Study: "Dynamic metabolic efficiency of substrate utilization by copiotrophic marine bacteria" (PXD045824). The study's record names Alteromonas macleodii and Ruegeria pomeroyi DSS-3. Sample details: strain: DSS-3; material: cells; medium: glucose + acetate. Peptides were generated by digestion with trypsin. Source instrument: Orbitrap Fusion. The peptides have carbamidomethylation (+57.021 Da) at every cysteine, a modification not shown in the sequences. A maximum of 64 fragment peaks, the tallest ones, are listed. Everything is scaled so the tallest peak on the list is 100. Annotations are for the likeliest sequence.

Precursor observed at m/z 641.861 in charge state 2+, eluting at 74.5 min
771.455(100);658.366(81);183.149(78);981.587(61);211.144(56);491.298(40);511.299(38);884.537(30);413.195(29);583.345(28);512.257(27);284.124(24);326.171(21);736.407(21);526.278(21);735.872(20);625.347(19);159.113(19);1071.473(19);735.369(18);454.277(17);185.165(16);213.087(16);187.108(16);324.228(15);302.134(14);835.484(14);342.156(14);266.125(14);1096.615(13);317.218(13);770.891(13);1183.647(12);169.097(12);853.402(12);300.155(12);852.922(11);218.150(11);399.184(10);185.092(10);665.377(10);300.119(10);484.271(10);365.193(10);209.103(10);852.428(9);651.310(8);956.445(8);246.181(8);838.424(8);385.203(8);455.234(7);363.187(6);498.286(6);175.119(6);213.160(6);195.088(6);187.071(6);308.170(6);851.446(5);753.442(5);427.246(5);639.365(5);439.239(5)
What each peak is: {"159.113": "a2", "169.097": "b2-H2O", "183.149": "internal-PI-CO", "185.092": "internal-DP-CO", "187.108": "b2", "195.088": "internal-GH", "209.103": "internal-HA", "211.144": "internal-PI", "213.087": "internal-DP", "246.181": "y2", "266.125": "internal-GHA", "284.124": "b3-H2O", "300.119": "internal-SDP", "302.134": "b3", "308.170": "internal-HAV", "317.218": "y3", "324.228": "internal-PII", "326.171": "internal-DPI", "342.156": "internal-FGH", "365.193": "internal-GHAV", "399.184": "b4", "413.195": "internal-FGHA", "454.277": "y4", "491.298": "y9^2", "511.299": "y5", "658.366": "y6", "665.377": "internal-PIIFGH", "771.455": "y7", "884.537": "y8", "981.587": "y9", "1096.615": "y10", "1183.647": "y11"}
Call: VSDPIIFGHAVK
Estimated confidence: 99%
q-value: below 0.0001 | Protein: Isocitrate dehydrogenase [NADP] (icd, Q5LKR6) | Position in protein: 266-277 | Taxon: Ruegeria pomeroyi | Observed mass: 1281.707 Da | Order taken from the database: V11-K12